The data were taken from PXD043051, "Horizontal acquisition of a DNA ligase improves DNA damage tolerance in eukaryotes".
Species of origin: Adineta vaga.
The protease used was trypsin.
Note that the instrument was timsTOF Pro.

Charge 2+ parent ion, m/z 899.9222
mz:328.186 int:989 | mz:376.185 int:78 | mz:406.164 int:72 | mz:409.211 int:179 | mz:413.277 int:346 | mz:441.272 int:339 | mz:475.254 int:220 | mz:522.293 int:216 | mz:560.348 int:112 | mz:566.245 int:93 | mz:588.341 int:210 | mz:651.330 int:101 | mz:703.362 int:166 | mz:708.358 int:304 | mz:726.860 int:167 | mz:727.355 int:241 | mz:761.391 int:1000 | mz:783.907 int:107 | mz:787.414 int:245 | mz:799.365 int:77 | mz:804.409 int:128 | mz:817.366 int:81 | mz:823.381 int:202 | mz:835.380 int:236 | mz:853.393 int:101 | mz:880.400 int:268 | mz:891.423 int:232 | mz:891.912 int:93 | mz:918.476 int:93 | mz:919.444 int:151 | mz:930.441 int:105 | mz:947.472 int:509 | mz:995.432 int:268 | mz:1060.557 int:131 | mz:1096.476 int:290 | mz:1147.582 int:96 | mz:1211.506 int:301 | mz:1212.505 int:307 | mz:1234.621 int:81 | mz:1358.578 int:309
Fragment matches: b3+ 328.186; int DIF 376.185; y3+ 409.211; a4+ 413.277; b4+ 441.272; y4+ 522.293; a5+ 560.348; b5+ 588.341; y5+ 651.330; b6+ 703.362; y6+ 708.358; b7+ 804.409; y7+ 823.381; y8+ 880.400; precursor-NH3++ 891.423; b8+ 919.444; y9+ 995.432; y10+ 1096.476; y11+ 1211.506; y11+ isotope 1212.505; y12+ 1358.578
Candidate: VIDIFDTDGN[Deamidated]GEIDFK
Assignment confidence: high
Molecular formula: C80H119N17O30; Calculated monoisotopic mass: 1797.8309 Da; Precursor mass error: -0.6 ppm; Bond coverage: 11 of 15; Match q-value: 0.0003; Measured neutral mass: 1797.830 Da; Stretches of unproven order: V1-D3, D14-K16